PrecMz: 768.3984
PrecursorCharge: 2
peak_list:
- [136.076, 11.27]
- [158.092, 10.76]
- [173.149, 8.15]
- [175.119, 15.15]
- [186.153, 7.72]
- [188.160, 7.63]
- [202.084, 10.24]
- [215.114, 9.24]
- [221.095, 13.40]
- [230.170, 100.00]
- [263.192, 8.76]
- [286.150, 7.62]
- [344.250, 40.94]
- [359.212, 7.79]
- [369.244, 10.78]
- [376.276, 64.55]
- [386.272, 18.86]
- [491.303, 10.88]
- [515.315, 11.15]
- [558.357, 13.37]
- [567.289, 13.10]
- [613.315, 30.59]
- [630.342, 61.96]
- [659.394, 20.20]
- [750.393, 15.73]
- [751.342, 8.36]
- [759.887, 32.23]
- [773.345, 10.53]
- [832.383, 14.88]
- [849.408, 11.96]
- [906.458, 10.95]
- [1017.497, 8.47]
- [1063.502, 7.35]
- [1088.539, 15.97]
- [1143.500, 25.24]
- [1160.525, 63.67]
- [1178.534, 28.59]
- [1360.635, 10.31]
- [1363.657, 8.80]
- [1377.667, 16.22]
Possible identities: {"(+229.16)-REDC(+57.02)SPADK(+229.16)": 0.99}
Elemental formula: C57[13C]8H108N16[15N]2O22S; Precursor error: +0.5 ppm; Matched intensity: 57%; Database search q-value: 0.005; Protein: Carboxymethylenebutenolidase homolog (CMBL, Q96DG6); Residues: 219-227; Organism: Homo sapiens; Measured neutral mass: 1534.782 Da; Order not shown by the fragments: C4-S5, P6-A7
Ions assigned: y(1) 376.28 | y(2) 491.30 | y(4) 659.39 | y(6) 906.46 | b(1) 386.27 | b(2) 515.32 | b(3) 630.34 | b(8) 1160.53 | b(3)-NH3 613.32 | b(4)-NH3 773.35 | b(8)-NH3 1143.50 | parent-NH3++ 759.89 | intact tag 230.17

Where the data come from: Material from Homo sapiens was analysed. Conditions of this sample: material: secretome (cell culture supernatant). Cleavage enzyme: trypsin. The measurements were made on Q Exactive.